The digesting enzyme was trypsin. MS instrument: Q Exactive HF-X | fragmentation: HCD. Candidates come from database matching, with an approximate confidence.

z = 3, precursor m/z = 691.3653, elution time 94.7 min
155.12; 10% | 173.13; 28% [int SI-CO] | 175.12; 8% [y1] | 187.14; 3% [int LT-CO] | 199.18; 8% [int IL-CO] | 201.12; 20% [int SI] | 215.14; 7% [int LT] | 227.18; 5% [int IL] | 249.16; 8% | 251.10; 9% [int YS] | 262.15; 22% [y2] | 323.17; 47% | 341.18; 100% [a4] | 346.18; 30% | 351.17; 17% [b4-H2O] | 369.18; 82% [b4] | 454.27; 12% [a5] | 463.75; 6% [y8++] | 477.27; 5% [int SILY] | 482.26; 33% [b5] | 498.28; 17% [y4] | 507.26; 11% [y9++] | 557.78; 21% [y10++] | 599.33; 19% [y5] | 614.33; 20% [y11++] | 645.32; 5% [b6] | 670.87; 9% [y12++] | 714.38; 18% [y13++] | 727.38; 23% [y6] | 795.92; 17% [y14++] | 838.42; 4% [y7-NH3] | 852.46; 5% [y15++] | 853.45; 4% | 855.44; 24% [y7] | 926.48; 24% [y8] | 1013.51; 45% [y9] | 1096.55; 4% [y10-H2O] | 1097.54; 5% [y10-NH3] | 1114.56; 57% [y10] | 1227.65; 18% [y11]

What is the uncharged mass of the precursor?
2071.074 Da, which is the difference m/z − 1.00728 multiplied by 3.

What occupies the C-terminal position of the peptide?
Arginine (R).

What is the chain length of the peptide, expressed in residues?
Residues: 19.

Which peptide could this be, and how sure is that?
- (pyro)-QGSILYSLLTSAQQTHVSR (prob. 0.99)

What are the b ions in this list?
b4, b5 and b6.

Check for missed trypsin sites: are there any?
No missed cleavages.